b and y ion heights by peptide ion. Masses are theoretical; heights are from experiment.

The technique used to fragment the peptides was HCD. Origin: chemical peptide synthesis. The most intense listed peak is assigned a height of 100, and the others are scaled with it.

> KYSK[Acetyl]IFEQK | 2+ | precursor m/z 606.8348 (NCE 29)
147.113[31%] [y1]
275.171[32%] [y2]
292.166[16%] [b2]
379.198[4%] [b3]
404.214[12%] [y3]
405.231[1%] [b6(2+)]
461.256[1%] [y7(2+)]
469.753[4%] [b7(2+)]
542.787[5%] [y8(2+)]
549.303[12%] [b4]
551.282[38%] [y4]
662.387[31%] [b5]
664.366[26%] [y5]
809.456[20%] [b6]
834.472[15%] [y6]
921.504[100%] [y7]
938.498[47%] [b7]
1066.557[22%] [b8]
1084.567[99%] [y8]

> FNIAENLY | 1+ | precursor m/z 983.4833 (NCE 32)
182.081[1%] [y1]
262.119[100%] [b2]
295.165[4%] [y2]
375.203[38%] [b3]
446.240[10%] [b4]
575.282[8%] [b5]
689.325[6%] [b6]
802.409[6%] [b7]

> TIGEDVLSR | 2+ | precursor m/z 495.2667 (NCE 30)
175.119[2%] [y1]
215.139[17%] [b2]
262.151[2%] [y2]
272.160[2%] [b3]
375.235[3%] [y3]
444.743[2%] [y8(2+)]
474.303[7%] [y4]
589.330[8%] [y5]
718.373[4%] [y6]
775.394[100%] [y7]
888.479[1%] [y8]

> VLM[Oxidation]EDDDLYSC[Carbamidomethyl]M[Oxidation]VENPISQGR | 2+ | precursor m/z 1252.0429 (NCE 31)
175.119[7%] [y1]
213.160[9%] [b2]
232.140[31%] [y2]
360.199[31%] [y3]
447.231[72%] [y4]
489.238[4%] [b4]
560.315[5%] [y5]
604.265[5%] [b5]
657.368[100%] [y6]
719.292[5%] [b6]
771.411[48%] [y7]
834.319[17%] [b7]
900.453[32%] [y8]
947.403[11%] [b8]
999.522[17%] [y9]
1110.466[6%] [b9]
1146.557[9%] [y10]
1197.498[1%] [b10]
1306.588[12%] [y11]
1393.620[35%] [y12]
1556.683[18%] [y13]
1669.767[4%] [y14]
1784.794[2%] [y15]

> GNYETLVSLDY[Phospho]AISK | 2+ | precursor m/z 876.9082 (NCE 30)
147.113[13%] [y1]
172.072[10%] [b2]
234.145[20%] [y2]
335.135[23%] [b3]
347.229[7%] [y3]
418.266[7%] [y4]
661.296[27%] [y5]
678.309[8%] [b6]
776.323[19%] [y6]
889.407[18%] [y7]
976.439[100%] [y8]
1075.507[50%] [y9]
1188.591[20%] [y10]
1289.639[33%] [y11]

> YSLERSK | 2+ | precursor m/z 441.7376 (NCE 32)
147.113[17%] [y1]
234.145[4%] [y2]
251.103[16%] [b2]
316.690[10%] [y5(2+)]
360.206[16%] [y6(2+)]
390.246[9%] [y3]
519.289[26%] [y4]
632.373[65%] [y5]
649.330[3%] [b5]
719.405[100%] [y6]

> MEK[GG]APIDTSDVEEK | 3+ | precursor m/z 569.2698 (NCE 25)
147.113[3%] [y1]
261.090[18%] [b2]
276.155[9%] [y2]
287.636[2%] [b4(2+)]
336.163[17%] [b5(2+)]
353.666[3%] [y6(2+)]
392.705[12%] [b6(2+)]
404.190[11%] [y7(2+)]
405.198[7%] [y3]
450.218[16%] [b7(2+)]
461.704[2%] [y8(2+)]
500.742[7%] [b8(2+)]
503.228[8%] [b3]
504.266[12%] [y4]
544.258[5%] [b9(2+)]
566.772[15%] [y10(2+)]
574.265[32%] [b4]
601.772[2%] [b10(2+)]
602.291[5%] [y11(2+)]
619.293[28%] [y5]
671.318[8%] [b5]
706.325[52%] [y6]
723.360[19%] [y12(2+)]
784.402[12%] [b6]
787.881[9%] [y13(2+)]
807.373[48%] [y7]
899.429[10%] [b7]
922.400[100%] [y8]
1035.484[7%] [y9]
1132.537[13%] [y10]
1202.536[1%] [b10]

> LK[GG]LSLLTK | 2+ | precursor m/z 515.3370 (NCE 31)
147.113[17%] [y1]
248.160[30%] [y2]
356.229[18%] [b2]
361.245[11%] [y3]
458.795[19%] [y7(2+)]
469.313[7%] [b3]
474.329[6%] [y4]
556.345[4%] [b4]
561.361[27%] [y5]
669.429[14%] [b5]
674.445[100%] [y6]
782.513[10%] [b6]
883.561[4%] [b7]
916.583[24%] [y7]

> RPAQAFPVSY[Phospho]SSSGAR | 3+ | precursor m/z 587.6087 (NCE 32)
175.119[4%] [y1]
227.132[3%] [b4(2+)]
254.161[2%] [b2]
262.651[8%] [b5(2+)]
303.178[5%] [y3]
325.198[1%] [b3]
336.185[14%] [b6(2+)]
384.711[12%] [b7(2+)]
390.210[7%] [y4]
447.671[12%] [y8(2+)]
453.257[10%] [b4]
477.242[12%] [y5]
497.206[2%] [y9(2+)]
524.294[57%] [b5]
545.732[40%] [y10(2+)]
564.274[26%] [y6]
619.266[2%] [y11(2+)]
671.362[100%] [b6]
807.303[19%] [y7]
867.484[18%] [b8]
894.335[87%] [y8]
954.516[3%] [b9]
993.404[18%] [y9]
1090.456[34%] [y10]